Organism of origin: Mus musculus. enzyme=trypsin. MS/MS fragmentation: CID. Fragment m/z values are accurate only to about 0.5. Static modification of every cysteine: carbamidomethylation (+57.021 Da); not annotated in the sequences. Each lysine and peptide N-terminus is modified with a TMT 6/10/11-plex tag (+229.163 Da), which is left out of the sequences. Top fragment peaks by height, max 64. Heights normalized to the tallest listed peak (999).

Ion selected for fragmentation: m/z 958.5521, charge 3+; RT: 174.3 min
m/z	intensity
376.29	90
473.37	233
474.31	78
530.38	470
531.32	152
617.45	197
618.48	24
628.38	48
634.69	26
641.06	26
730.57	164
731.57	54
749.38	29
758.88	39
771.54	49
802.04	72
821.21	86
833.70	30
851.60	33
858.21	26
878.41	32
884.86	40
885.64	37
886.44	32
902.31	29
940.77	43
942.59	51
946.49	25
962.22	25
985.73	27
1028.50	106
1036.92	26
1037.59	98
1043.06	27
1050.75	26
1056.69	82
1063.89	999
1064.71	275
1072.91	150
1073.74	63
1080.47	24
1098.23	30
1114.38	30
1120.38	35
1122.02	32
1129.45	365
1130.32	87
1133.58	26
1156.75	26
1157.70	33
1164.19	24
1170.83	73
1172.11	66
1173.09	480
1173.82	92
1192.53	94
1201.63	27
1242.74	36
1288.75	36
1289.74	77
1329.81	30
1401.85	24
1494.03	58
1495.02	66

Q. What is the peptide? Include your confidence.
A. LDTLVLTANPLIFMAETALSGPK
Posterior probability: 99%
Alternatives: nothing close

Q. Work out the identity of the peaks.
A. [(376.29, "y1"), (473.37, "y2"), (530.38, "y3"), (617.45, "y4"), (730.57, "y5"), (771.54, "b5"), (985.73, "b7"), (1056.69, "b8"), (1170.83, "b9"), (1494.03, "b12"), (821.21, "b13++"), (1072.91, "b18++"), (1129.45, "b19++"), (1173.09, "b20++"), (1063.89, "b18-H2O++"), (1192.53, "b21-H2O++"), (474.31, "y2 isotope"), (618.48, "y4 isotope"), (731.57, "y5 isotope"), (1495.02, "b12 isotope")]

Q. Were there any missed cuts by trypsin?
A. Zero.